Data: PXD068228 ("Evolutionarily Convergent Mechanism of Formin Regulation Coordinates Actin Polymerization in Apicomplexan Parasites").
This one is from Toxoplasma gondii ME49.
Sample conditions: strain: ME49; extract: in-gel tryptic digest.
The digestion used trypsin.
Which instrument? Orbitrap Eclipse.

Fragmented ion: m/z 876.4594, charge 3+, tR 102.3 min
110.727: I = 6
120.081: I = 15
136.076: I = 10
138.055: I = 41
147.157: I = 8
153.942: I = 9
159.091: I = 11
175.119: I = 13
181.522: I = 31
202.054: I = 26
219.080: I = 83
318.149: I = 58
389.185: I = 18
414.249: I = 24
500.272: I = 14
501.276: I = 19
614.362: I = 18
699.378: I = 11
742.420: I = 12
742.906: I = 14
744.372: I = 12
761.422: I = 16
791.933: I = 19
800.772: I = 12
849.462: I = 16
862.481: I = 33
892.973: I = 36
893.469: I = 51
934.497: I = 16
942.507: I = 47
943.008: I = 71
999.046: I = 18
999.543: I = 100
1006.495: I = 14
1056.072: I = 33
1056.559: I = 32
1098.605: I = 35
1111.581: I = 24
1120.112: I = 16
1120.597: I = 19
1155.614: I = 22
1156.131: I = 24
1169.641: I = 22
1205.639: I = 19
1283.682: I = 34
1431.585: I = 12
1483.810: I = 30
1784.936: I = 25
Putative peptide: AM[Oxidation]VAQNLVSDVSLNAVHTFLSPAAR
ID confidence: 99%
Elemental formula: C114H187N33O36S
Neutral mass: 2626.356 Da
Peak identities: 999.54: y_9; 219.08: b_2; 943.01: y_18++ isotope; 318.15: b_3; 893.47: y_17++ isotope; 942.51: y_18++; 892.97: y_17++; 1098.61: y_10; 1283.68: y_12; 862.48: y_8; 1056.07: y_20++; 1483.81: y_14; 1784.94: y_17; 414.25: y_4; 1111.58: y_21-NH3++; 1169.64: y_11; 1155.61: y_22++; 501.28: y_5; 791.93: y_15++; 389.19: b_4; 614.36: y_6; 999.05: y_19++; 1120.11: y_21++; 761.42: y_7; 849.46: y_16++; 120.08: imm. F; 500.27: y_9++; 175.12: y_1; 744.37: b_7